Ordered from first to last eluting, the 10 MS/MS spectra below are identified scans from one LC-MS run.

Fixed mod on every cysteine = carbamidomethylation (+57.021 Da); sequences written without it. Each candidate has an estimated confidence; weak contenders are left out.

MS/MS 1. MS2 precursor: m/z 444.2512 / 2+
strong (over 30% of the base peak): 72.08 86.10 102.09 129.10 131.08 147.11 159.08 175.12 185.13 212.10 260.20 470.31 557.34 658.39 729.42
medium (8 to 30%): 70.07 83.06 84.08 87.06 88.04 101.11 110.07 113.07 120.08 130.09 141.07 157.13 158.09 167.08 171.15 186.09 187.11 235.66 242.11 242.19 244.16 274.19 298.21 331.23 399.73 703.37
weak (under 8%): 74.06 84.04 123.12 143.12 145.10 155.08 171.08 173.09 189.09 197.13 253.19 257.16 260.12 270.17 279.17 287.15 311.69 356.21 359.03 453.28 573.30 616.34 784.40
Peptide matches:
* ASATSPVVR (near certain)
Calculated mass: 886.4872 Da; Neutral mass: 886.488 Da
Ions assigned: 470.31 y4; 557.34 y5; 658.39 y6; 131.08 a2; 72.08 immonium V; 159.08 b2; 212.10 b3-H2O; 729.42 y7; 175.12 y1; 235.66 y4++; 158.09 y1-NH3; 141.07 b2-H2O; 70.07 immonium P; 242.11 int. SAT-H2O; 399.73 y8-H2O++; 274.19 y2; 356.21 y7-H2O++; 74.06 immonium T; 279.17 y5++; 453.28 y4-NH3; 257.16 y2-NH3; 270.17 y5-H2O++; 260.12 int. SAT

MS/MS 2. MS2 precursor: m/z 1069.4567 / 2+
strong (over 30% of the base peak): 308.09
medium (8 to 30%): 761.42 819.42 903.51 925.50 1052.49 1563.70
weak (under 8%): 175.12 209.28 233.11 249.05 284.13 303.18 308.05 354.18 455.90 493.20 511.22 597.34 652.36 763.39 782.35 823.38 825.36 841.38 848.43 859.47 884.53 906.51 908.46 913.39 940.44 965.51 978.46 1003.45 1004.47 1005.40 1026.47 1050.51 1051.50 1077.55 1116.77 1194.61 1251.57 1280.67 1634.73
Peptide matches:
* DGPSM(ox)APSQTGDSQGSSTQQR (very likely)
Calculated mass: 2136.8978 Da; Neutral mass: 2136.899 Da
Ions assigned: 1563.70 y15; 175.12 y1; 978.46 y9; 1251.57 y12; 782.35 y15++; 511.22 b6-CH4SO; 1634.73 y16; 303.18 y2

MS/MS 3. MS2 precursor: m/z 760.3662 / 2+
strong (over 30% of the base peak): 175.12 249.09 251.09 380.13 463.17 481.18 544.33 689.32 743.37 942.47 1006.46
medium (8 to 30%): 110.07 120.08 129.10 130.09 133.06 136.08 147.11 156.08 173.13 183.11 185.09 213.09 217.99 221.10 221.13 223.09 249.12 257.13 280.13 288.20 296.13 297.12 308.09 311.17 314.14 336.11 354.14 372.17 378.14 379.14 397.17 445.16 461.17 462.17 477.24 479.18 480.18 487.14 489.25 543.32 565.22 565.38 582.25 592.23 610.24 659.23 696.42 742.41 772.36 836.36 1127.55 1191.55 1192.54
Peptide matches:
* VTQGQGLM(ox)PDNTSR (very likely)
Calculated mass: 1518.7097 Da; Neutral mass: 1518.718 Da
Ions assigned: 689.32 y6; 175.12 y1; 942.47 y9-CH4SO; 1006.46 y9; 836.36 y7; 1127.55 y11-CH4SO; 477.24 y4; 772.36 y7-CH4SO; 1191.55 y11; 183.11 b2-H2O; 311.17 b3-H2O; 173.13 a2

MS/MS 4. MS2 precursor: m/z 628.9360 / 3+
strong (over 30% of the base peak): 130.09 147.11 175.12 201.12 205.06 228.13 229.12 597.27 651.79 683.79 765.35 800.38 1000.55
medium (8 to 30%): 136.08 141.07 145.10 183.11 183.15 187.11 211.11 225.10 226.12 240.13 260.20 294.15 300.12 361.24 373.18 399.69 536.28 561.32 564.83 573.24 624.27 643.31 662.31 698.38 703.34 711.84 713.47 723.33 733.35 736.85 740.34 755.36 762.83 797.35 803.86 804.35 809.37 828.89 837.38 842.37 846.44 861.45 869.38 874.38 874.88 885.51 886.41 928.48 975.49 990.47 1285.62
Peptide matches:
* M(ox)GSGGIGGQFDRPGDM(ox)DR (very likely)
Calculated mass: 1883.7890 Da; Neutral mass: 1883.786 Da
Ions assigned: 175.12 y1; 651.79 y12-CH4SO++; 683.79 y12++; 765.35 y15-CH4SO++; 205.06 b2; 141.07 b2-CH4SO; 797.35 y15++; 869.38 y17++; 373.18 y3-CH4SO; 740.34 y13++
Apparently also in the isolation window: LNFSHGTHEYHAETIK, charge 3, m/z 628.64; its peaks: 147.11 y1; 228.13 b2; 260.20 y2; 361.24 y3; 561.32 y5; 698.38 y6; 861.45 y7; 1285.62 y11

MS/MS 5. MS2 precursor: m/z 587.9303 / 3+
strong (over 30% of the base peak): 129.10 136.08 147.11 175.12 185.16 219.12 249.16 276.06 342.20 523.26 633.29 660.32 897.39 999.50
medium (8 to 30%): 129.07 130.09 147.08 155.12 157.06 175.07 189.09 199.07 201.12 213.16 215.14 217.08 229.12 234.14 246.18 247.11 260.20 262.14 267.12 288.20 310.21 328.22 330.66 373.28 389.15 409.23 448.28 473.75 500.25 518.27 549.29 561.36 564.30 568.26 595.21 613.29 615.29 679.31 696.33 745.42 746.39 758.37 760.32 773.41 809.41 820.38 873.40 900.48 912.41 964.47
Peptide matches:
* SSENGVDTVIM(ox)GM(ox)PHR (very likely)
Calculated mass: 1760.7822 Da; Neutral mass: 1760.769 Da
Ions assigned: 175.12 y1; 809.41 y7-CH4SO; 409.23 y3; 696.33 y6-CH4SO; 873.40 y7; 613.29 y5; 760.32 y6; 147.08 a2; 549.29 y5-CH4SO; 175.07 b2; 157.06 b2-H2O

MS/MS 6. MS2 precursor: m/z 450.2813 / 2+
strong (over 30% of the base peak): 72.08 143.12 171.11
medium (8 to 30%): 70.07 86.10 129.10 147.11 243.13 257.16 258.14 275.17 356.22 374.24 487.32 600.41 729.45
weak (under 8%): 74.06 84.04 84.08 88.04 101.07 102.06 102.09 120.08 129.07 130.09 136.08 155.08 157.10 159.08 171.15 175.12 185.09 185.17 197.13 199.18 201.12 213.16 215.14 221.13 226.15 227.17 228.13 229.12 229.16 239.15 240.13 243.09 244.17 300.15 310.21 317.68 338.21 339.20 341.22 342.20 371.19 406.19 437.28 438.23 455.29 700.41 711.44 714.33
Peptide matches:
* AVEIIVQK (near certain)
Calculated mass: 898.5488 Da; Neutral mass: 898.548 Da
Ions assigned: 143.12 a2; 72.08 immonium V; 171.11 b2; 86.10 immonium L/I; 374.24 y3; 129.10 y1-H2O; 729.45 y6; 275.17 y2; 258.14 y2-NH3; 487.32 y4; 356.22 int. EII; 243.13 int. EI; 147.11 y1; 257.16 y2-H2O; 600.41 y5; 300.15 b3; 84.08 immonium K-NH3; 228.13 int. VQ; 215.14 int. EI-CO; 338.21 int. EII-H2O; 201.12 int. VE-CO; 102.06 immonium E; 130.09 y1-NH3; 229.12 int. VE; 455.29 int. VEII; 711.44 y6-H2O; 84.04 immonium E-H2O; 101.07 immonium Q; 341.22 int. IVQ; 227.17 int. II; 199.18 int. II-CO; 213.16 int. IV; 244.17 y4++; 185.17 int. IV-CO; 342.20 int. VEI

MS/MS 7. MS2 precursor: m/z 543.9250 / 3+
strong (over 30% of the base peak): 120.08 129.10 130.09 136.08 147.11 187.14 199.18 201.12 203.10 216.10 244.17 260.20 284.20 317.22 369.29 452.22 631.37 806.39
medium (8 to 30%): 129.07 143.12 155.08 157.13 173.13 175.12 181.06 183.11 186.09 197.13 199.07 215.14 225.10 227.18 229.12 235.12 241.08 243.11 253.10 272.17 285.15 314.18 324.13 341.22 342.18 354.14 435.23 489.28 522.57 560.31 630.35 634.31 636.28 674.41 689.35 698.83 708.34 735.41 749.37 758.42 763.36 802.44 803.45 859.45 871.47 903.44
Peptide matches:
* SQEEESHEATELLK (very likely)
Calculated mass: 1628.7530 Da; Neutral mass: 1628.753 Da
Ions assigned: 147.11 y1; 129.10 y1-H2O; 130.09 y1-NH3; 260.20 y2; 216.10 b2; 187.14 y3++; 803.45 y7; 698.83 y12-H2O++; 674.41 y6; 354.14 int. ESH; 199.07 b2-NH3; 634.31 y11-H2O++; 763.36 y13-NH3++

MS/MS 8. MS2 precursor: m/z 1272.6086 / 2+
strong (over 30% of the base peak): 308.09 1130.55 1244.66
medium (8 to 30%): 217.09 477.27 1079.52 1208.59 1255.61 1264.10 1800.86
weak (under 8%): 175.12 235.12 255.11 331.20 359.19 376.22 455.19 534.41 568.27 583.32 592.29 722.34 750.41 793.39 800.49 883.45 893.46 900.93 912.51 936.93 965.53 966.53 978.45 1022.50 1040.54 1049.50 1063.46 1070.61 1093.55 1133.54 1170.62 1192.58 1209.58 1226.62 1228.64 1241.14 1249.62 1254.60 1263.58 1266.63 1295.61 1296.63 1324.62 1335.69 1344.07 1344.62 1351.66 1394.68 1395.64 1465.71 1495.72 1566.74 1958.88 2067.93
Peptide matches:
* AENGTISAPHATVTDGETSLDTQTK (very likely)
Calculated mass: 2543.1987 Da; Neutral mass: 2543.203 Da
Ions assigned: 1800.86 y17; 1079.52 y10; 477.27 y4; 1264.10 precursor-NH3++; 1022.50 y9; 1566.74 y15; 900.93 y17++; 1295.61 y12; 1495.72 y14; 2067.93 b21; 1133.54 b12-NH3; 1049.50 b11; 1465.71 b15; 1249.62 b13; 455.19 b5-H2O; 359.19 y3-NH3; 1394.68 y13; 978.45 b10; 1263.58 precursor-H2O++; 376.22 y3; 893.46 y8; 592.29 y5; 568.27 b6-H2O

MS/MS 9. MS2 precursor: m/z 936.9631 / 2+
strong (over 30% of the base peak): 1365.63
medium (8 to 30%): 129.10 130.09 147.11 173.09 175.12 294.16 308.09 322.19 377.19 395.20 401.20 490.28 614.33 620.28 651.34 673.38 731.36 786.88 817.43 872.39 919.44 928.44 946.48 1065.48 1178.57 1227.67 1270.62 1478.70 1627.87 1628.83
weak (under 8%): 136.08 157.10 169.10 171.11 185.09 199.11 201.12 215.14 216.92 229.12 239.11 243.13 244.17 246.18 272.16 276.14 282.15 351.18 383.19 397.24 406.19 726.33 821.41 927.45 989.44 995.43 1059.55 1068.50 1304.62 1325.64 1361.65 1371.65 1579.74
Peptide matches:
* GVHTIPAENVESSFTER (very likely)
Calculated mass: 1871.9014 Da; Neutral mass: 1871.912 Da
Ions assigned: 1365.63 y12; 377.19 b4-H2O; 129.10 a2; 395.20 b4; 490.28 b5-H2O; 294.16 b3; 1478.70 y13; 175.12 y1; 928.44 precursor-NH3++; 215.14 int. TI; 726.33 y6; 239.11 int. HT; 1068.50 y9; 1579.74 y14; 157.10 b2; 276.14 b3-H2O; 229.12 int. VE; 169.10 int. PA; 201.12 int. VE-CO; 1304.62 b13-NH3

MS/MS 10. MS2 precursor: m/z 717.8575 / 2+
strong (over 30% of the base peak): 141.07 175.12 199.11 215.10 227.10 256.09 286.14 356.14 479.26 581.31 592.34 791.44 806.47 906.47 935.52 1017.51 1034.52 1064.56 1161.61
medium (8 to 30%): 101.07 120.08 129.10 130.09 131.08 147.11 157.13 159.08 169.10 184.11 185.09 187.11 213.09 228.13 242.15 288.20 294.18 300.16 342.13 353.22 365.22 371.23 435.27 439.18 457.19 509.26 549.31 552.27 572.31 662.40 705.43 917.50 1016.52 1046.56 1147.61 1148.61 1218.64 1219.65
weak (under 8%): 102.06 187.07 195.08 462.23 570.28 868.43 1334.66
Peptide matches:
* GTDPEETILNAFK (near certain)
Calculated mass: 1433.7038 Da; Neutral mass: 1433.700 Da
Ions assigned: 581.31 y10++; 935.52 y8; 141.07 b2-H2O; 806.47 y7; 592.34 y5; 1064.56 y9; 1161.61 y10; 256.09 b3-H2O; 479.26 y4; 356.14 int. PEE; 705.43 y6; 147.11 y1; 120.08 immonium F; 294.18 y2; 129.10 y1-H2O; 342.13 int. DPE; 353.22 y6++; 130.09 y1-NH3; 572.31 y10-H2O++; 159.08 b2; 457.19 int. PEET; 365.22 y3; 131.08 a2; 917.50 y8-H2O; 1046.56 y9-H2O; 462.23 y4-NH3; 102.06 immonium E; 570.28 int. PEETI
Apparently also in the isolation window: VDALQDEINFLR, charge 2, m/z 716.88; its peaks: 175.12 y1; 215.10 b2; 286.14 b3; 288.20 y2; 435.27 y3; 549.31 y4; 662.40 y5; 791.44 y6; 906.47 y7; 1034.52 y8; 1147.61 y9; 1218.64 y10

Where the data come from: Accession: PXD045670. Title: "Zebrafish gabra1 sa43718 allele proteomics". This sample is of Danio rerio origin. Experimental condition: material: whole brain homogenate. Proteins were subjected to digestion with trypsin. MS used: Q Exactive.